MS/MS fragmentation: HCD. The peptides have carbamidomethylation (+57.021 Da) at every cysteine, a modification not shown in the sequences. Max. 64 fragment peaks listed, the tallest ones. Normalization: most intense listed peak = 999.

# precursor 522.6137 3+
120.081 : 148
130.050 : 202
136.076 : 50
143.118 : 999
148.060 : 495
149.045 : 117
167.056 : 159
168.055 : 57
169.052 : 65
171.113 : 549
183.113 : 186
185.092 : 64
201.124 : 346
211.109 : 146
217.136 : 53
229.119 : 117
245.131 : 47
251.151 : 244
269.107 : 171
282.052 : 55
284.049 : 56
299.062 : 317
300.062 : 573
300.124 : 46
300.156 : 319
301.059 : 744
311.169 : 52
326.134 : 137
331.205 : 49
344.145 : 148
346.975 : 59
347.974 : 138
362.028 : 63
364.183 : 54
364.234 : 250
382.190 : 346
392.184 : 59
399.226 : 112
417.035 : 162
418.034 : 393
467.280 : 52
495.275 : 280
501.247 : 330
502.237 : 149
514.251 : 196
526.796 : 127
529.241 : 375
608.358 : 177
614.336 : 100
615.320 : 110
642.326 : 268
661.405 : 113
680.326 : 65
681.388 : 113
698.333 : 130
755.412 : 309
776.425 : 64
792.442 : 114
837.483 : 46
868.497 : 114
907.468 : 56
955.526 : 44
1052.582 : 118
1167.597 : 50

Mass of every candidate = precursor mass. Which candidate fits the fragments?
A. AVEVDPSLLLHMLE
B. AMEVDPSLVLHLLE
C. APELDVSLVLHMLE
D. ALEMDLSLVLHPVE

Best fit: A

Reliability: almost certain, 99%
Fragment annotation:
| m/z | ion |
|---|---|
| 148.060 | y1 |
| 392.184 | y3 |
| 529.241 | y4 |
| 642.326 | y5 |
| 755.412 | y6 |
| 868.497 | y7 |
| 955.526 | y8 |
| 1052.582 | y9 |
| 526.796 | y9++ |
| 1167.597 | y10 |
| 171.113 | b2 |
| 300.156 | b3 |
| 399.226 | b4 |
| 514.251 | b5 |
| 698.333 | b7 |
| 130.050 | y1-H2O |
| 680.326 | b7-H2O |
| 143.118 | a2 |
| 326.134 | int EVD-H2O |
| 344.145 | int EVD |
| 364.234 | int LLH |
| 382.190 | int LHM |
| 495.275 | int LLHM |
| 661.405 | int PSLLLH |